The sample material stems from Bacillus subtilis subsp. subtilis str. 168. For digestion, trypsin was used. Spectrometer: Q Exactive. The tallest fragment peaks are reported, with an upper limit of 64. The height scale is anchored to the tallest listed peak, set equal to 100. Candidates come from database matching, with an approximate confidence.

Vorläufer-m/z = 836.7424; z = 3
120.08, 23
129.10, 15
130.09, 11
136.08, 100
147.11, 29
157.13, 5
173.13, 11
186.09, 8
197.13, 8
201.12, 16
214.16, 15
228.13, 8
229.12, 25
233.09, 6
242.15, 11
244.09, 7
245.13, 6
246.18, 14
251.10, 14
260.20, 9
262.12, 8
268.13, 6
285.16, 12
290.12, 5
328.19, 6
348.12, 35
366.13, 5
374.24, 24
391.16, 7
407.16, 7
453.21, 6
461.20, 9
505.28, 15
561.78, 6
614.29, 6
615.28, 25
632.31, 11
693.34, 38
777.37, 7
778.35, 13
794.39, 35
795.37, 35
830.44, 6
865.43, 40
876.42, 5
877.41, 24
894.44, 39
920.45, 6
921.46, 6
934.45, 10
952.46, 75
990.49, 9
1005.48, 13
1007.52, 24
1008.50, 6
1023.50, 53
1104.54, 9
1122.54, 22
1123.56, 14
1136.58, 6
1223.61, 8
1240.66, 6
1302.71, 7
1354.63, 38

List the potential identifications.
- QLFNEYVIDYSLASATGMMNLK [99%]

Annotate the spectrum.
147.11 -> y1, 260.20 -> y2, 374.24 -> y3, 505.28 -> y4, 693.34 -> y6, 794.39 -> y7, 865.43 -> y8, 952.46 -> y9, 1023.50 -> y10, 1136.58 -> y11, 1223.61 -> y12, 242.15 -> b2, 632.31 -> b5, 795.37 -> b6, 894.44 -> b7, 1007.52 -> b8, 1122.54 -> b9, 129.10 -> y1-H2O, 130.09 -> y1-NH3, 934.45 -> y9-H2O, 1005.48 -> y10-H2O, 614.29 -> b5-H2O, 615.28 -> b5-NH3, 778.35 -> b6-NH3, 876.42 -> b7-H2O, 877.41 -> b7-NH3, 990.49 -> b8-NH3, 1104.54 -> b9-H2O, 1354.63 -> b11-H2O, 214.16 -> a2, 173.13 -> internal-SL-CO, 201.12 -> internal-SL, 228.13 -> internal-NL, 229.12 -> internal-ID, 233.09 -> internal-YS-H2O, 244.09 -> internal-NE, 251.10 -> internal-YS, 262.12 -> internal-FN, 290.12 -> internal-TGM, 328.19 -> internal-VID, 348.12 -> internal-DYS-H2O, 366.13 -> internal-DYS, 391.16 -> internal-FNE, 407.16 -> internal-NEY, 120.08 -> Imm-F, 136.08 -> Imm-Y

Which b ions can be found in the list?
b2, b5, b6, b7, b8 and b9.

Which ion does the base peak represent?
m/z 136.08 is labelled Imm-Y, which refers to the immonium ion of tyrosine.

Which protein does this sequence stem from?
Gluconokinase (gntK, P12011), residues 164 to 185.

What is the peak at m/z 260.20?
mz=260.20; ion=y2; description=the last 2 residues (LK), charge 1+